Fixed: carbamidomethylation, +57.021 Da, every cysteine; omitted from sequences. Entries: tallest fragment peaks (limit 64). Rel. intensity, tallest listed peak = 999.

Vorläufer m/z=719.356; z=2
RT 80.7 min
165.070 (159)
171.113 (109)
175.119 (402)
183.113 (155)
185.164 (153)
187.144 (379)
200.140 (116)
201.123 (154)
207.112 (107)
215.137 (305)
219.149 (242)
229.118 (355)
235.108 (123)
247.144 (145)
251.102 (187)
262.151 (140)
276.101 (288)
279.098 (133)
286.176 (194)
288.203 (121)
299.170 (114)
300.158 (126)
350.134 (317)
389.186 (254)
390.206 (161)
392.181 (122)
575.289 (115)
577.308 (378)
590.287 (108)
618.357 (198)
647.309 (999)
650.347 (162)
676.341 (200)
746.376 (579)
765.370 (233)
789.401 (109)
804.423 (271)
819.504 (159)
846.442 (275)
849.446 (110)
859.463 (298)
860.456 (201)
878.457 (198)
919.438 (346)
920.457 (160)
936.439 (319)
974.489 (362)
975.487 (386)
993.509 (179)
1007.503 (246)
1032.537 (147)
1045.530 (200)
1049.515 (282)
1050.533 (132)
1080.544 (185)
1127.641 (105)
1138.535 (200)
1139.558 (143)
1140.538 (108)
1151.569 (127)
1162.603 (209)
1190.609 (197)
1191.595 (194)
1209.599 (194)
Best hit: LDYADLVGAESQR isolated at M+1
Match confidence: highly likely, 90%
Calculated monoisotopic mass: 1435.6943 Da
Share of listed intensity explained: 32%
Bonds covered: 9 of 12
Peak assignments:
165.070 (159) [?]
171.113 (109) [?]
175.119 (402) [y1]
183.113 (155) [?]
185.164 (153) [?]
187.144 (379) [?]
200.140 (116) [?]
201.123 (154) [a2]
207.112 (107) [?]
215.137 (305) [?]
219.149 (242) [?]
229.118 (355) [b2]
235.108 (123) [?]
247.144 (145) [?]
251.102 (187) [?]
262.151 (140) [?]
276.101 (288) [?]
279.098 (133) [?]
286.176 (194) [?]
288.203 (121) [?]
299.170 (114) [?]
300.158 (126) [ADL internal]
350.134 (317) [DYA internal]
389.186 (254) [?]
390.206 (161) [y3]
392.181 (122) [b3]
575.289 (115) [?]
577.308 (378) [?]
590.287 (108) [y5]
618.357 (198) [?]
647.309 (999) [y6]
650.347 (162) [?]
676.341 (200) [?]
746.376 (579) [y7]
765.370 (233) [?]
789.401 (109) [?]
804.423 (271) [?]
819.504 (159) [?]
846.442 (275) [?]
849.446 (110) [?]
859.463 (298) [y8]
860.456 (201) [?]
878.457 (198) [?]
919.438 (346) [?]
920.457 (160) [?]
936.439 (319) [?]
974.489 (362) [y9]
975.487 (386) [y9 isotope]
993.509 (179) [?]
1007.503 (246) [?]
1032.537 (147) [?]
1045.530 (200) [y10]
1049.515 (282) [?]
1050.533 (132) [?]
1080.544 (185) [?]
1127.641 (105) [?]
1138.535 (200) [?]
1139.558 (143) [?]
1140.538 (108) [?]
1151.569 (127) [?]
1162.603 (209) [?]
1190.609 (197) [?]
1191.595 (194) [?]
1209.599 (194) [?]

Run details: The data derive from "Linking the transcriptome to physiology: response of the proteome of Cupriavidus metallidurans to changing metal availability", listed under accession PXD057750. Taxonomy: Cupriavidus metallidurans CH34. Experimental condition: medium: Tris-buffered mineral salt medium with sodium gluconate. The proteins underwent trypsin digestion. Spectra were acquired by HCD fragmentation; the instrument was Orbitrap Exploris 480.